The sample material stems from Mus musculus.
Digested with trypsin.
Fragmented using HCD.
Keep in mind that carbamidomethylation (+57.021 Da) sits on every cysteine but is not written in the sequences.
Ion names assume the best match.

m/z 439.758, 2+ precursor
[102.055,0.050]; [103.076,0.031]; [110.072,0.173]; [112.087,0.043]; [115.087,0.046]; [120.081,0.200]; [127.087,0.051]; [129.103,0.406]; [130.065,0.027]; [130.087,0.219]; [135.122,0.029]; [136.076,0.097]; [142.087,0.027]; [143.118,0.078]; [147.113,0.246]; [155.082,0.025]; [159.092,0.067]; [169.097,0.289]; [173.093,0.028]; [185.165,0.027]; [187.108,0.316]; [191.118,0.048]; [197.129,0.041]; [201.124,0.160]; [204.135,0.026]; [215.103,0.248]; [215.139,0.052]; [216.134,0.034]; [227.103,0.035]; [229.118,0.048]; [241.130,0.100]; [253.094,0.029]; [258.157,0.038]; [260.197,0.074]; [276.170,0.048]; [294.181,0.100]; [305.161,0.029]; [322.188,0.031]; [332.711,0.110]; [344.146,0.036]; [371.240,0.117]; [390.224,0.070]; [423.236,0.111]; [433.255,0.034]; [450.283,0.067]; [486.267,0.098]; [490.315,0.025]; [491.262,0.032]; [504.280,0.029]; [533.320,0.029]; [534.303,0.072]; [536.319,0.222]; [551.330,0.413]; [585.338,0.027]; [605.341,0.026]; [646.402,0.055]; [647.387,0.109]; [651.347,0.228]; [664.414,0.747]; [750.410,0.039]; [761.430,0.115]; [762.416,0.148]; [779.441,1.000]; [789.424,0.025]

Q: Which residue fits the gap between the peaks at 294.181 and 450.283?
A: Difference 156.102, in line with arginine (R) (residue mass 156.101).

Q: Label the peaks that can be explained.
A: 779.441 is y6, 664.414 is y5, 551.330 is y4, 129.103 is y1-H2O, 187.108 is a2, 215.103 is b2, 147.113 is y1, 130.087 is y1-NH3, 120.081 is immonium F, 201.124 is DL-CO internal, 762.416 is y6-NH3, 371.240 is LTR internal, 761.430 is y6-H2O, 332.711 is y5²⁺, 647.387 is y5-NH3, 294.181 is y2, 486.267 is DLTR internal, 534.303 is y4-NH3, 390.224 is y6²⁺, 450.283 is y3, 646.402 is y5-H2O, 215.139 is LT internal, 229.118 is DL internal, 276.170 is y4²⁺, 112.087 is immonium R-NH3, 197.129 is LT-H2O internal, 258.157 is TR internal, 433.255 is y3-NH3, 533.320 is y4-H2O, 585.338 is b5

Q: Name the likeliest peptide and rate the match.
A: VDLTRFK, probability 0.99

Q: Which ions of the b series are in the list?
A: b2 and b5.